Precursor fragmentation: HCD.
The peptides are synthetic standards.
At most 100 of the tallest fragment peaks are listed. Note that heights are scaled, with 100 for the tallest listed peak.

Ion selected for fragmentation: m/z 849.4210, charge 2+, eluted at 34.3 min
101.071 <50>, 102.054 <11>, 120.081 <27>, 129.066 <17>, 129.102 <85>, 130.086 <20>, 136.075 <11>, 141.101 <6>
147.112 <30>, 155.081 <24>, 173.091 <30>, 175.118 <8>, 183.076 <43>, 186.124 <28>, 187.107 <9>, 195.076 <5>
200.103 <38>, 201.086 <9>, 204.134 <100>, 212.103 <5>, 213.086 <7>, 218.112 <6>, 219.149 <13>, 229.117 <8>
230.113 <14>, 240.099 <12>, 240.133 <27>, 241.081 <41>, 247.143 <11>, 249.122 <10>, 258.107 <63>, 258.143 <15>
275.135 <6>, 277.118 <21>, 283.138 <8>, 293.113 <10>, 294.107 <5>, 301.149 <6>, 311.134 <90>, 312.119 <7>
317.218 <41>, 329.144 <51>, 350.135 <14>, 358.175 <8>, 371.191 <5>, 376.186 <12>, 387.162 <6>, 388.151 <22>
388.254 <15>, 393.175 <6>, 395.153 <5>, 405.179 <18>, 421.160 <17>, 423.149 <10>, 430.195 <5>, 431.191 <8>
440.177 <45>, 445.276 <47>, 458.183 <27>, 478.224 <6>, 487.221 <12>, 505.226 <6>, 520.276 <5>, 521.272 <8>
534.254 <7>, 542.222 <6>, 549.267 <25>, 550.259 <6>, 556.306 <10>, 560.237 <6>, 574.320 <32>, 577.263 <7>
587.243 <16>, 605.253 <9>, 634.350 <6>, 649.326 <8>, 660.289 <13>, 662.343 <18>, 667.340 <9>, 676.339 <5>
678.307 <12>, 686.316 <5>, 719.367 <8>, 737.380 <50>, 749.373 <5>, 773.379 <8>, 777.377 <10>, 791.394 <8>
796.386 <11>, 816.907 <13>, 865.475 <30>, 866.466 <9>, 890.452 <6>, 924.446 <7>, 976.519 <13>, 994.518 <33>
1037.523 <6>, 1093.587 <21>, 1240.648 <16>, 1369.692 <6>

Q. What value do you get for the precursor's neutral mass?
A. The neutral mass is 1696.827 Da, from (m/z − 1.00728) × 2.

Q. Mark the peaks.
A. 147.11 (y1 +K), 204.13 (y2 +G), 317.22 (y3 +L), 388.25 (y4 +A), 445.28 (y5 +G), 574.32 (y6 +E), 737.38 (y7 +Y), 865.48 (y8 +K), 994.52 (y9 +E), 1093.59 (y10 +V), 1240.65 (y11 +F), 1369.69 (y12 +E), 201.09 (b2 +EA), 329.14 (b3 +Q), 458.18 (b4 +E), 605.25 (b5 +F), 129.10 (y1-H2O), 130.09 (y1-NH3), 186.12 (y2-H2O), 187.11 (y2-NH3), 556.31 (y6-H2O), 719.37 (y7-H2O), 183.08 (b2-H2O), 311.13 (b3-H2O), 312.12 (b3-NH3), 440.18 (b4-H2O), 587.24 (b5-H2O), 686.32 (b6-H2O), 102.05 (a1), 173.09 (a2), 301.15 (a3), 430.20 (a4), 577.26 (a5), 129.07 (internal-GA), 200.10 (internal-AQ), 219.15 (internal-FV-CO), 229.12 (internal-VE), 230.11 (internal-QE-CO), 240.10 (internal-QE-H2O), 240.13 (internal-EK-H2O), 247.14 (internal-FV), 249.12 (internal-EF-CO), 258.11 (internal-QE), 258.14 (internal-EK), 277.12 (internal-EF), 293.11 (internal-YE), 350.14 (internal-YEG), 358.18 (internal-EFV-H2O), 371.19 (internal-EGAL), 376.19 (internal-EFV), 387.16 (internal-QEF-H2O), 405.18 (internal-QEF), 505.23 (internal-EFVE), 520.28 (internal-VEKY), 101.07 (Q immonium), 120.08 (F immonium), 136.08 (Y immonium)

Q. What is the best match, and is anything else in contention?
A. EAQEFVEKYEGALGK, probability 99%

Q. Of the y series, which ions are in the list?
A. y1, y2, y3, y4, y5, y6, y7, y8, y9, y10, y11 and y12.

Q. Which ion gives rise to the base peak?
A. m/z: 204.134 | Ion: y2 | Description: the last 2 residues (GK), charge 1+

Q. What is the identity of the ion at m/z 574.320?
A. The ion y6 accounts for m/z 574.320: the last 6 residues (EGALGK), charge 1+.

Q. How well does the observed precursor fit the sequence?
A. theoretical_mz=849.4227; error=-2.0 ppm.